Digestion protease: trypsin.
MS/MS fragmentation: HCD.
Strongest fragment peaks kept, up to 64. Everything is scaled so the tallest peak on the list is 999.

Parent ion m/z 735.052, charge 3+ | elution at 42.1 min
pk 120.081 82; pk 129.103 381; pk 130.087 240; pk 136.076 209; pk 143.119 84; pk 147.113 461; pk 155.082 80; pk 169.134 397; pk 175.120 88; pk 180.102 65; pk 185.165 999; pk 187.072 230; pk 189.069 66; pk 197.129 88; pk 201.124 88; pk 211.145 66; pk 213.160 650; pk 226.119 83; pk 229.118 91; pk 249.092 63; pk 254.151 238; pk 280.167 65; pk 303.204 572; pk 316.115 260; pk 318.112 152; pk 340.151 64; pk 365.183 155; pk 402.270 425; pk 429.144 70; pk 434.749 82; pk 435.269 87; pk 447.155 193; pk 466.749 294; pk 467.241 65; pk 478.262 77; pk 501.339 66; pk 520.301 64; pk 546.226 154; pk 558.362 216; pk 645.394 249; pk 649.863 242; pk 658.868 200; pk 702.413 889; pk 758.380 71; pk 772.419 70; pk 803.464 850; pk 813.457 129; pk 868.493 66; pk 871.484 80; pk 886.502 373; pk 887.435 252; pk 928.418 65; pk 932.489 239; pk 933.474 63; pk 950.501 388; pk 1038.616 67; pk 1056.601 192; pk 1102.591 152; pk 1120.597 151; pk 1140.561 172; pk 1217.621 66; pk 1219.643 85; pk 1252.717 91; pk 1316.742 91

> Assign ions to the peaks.
m/z 129.103: y(1)-H2O
m/z 130.087: y(1)-NH3
m/z 147.113: y(1)
m/z 169.134: int(PV-CO)
m/z 185.165: a(2)
m/z 187.072: int(GE)
m/z 189.069: int(MG)
m/z 197.129: int(PV)
m/z 201.124: int(EV-CO)
m/z 213.160: b(2)
m/z 229.118: int(EV)
m/z 249.092: int(M(+15.99)T)
m/z 254.151: int(PVG)
m/z 303.204: y(3)
m/z 316.115: int(GEE)
m/z 318.112: int(MGE)
m/z 402.270: y(4)
m/z 447.155: int(MGEE)
m/z 466.749: y(10)-H2O^2+
m/z 467.241: y(10)-NH3^2+
m/z 501.339: y(5)
m/z 558.362: y(6)
m/z 645.394: y(7)
m/z 649.863: y(14)-H2O^2+
m/z 658.868: y(14)^2+
m/z 702.413: y(8)
m/z 758.380: b(7)
m/z 803.464: y(9)
m/z 886.502: y(10)-CH4SO
m/z 932.489: y(10)-H2O
m/z 933.474: y(10)-NH3
m/z 950.501: y(10)
m/z 1056.601: y(12)-CH4SO
m/z 1102.591: y(12)-H2O
m/z 1120.597: y(12)
m/z 1140.561: b(11)

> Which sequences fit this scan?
{"VIMGEEVEPVGLM(+15.99)TGSGVVGVK": "confident"}

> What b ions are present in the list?
b2, b7 and b11.

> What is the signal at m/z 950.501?
You are looking at y(10) at m/z 950.501, which corresponds to the last 10 residues (MTGSGVVGVK), charge 1+.

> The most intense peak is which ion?
The ion observed at m/z 185.165 is a(2). It represents the first 2 residues (VI), charge 1+, minus CO.